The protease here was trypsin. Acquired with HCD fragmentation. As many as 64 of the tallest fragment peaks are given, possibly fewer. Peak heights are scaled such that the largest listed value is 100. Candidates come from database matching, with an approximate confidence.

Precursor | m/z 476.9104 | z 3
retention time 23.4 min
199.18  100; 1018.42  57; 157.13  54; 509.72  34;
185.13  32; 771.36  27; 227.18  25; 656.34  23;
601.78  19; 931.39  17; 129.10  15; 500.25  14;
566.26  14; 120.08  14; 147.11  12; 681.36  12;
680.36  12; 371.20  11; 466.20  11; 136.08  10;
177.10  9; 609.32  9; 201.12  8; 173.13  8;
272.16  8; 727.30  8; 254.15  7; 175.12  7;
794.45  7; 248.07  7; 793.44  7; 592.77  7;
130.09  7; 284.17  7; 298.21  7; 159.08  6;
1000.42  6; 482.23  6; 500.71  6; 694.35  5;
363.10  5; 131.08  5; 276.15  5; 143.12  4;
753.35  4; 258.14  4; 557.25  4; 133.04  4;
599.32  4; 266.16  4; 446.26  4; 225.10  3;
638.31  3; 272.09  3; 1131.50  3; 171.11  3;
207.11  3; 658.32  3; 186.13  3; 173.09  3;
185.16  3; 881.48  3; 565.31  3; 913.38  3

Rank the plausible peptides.
LIALSC(+57.02)DGVESHK
Confidence: 0.99

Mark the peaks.
y1 147.11
y2 284.17
y3 371.20
y4 500.25
y5 599.32
y6 656.34
y7 771.36
y8 931.39
y8++ 466.20
y9 1018.42
y9++ 509.72
y10 1131.50
y10++ 566.26
y11++ 601.78
y12++ 658.32
b2 227.18
b3 298.21
y1-H2O 129.10
y1-NH3 130.09
y2-H2O 266.16
y3-H2O++ 177.10
y4-H2O 482.23
y7-H2O 753.35
y8-H2O 913.38
y9-H2O 1000.42
y9-H2O++ 500.71
y10-H2O++ 557.25
y11-H2O++ 592.77
a2 199.18
internal IA-CO 157.13
internal LS-CO 173.13
internal IA 185.13
internal LS 201.12
internal SH 225.10
internal SC(+57.02) 248.07
internal ALS-H2O 254.15
internal ALS 272.16
internal SC(+57.02)D 363.10
Imm-C(cam) 133.04

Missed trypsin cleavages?
Missed cleavages: none.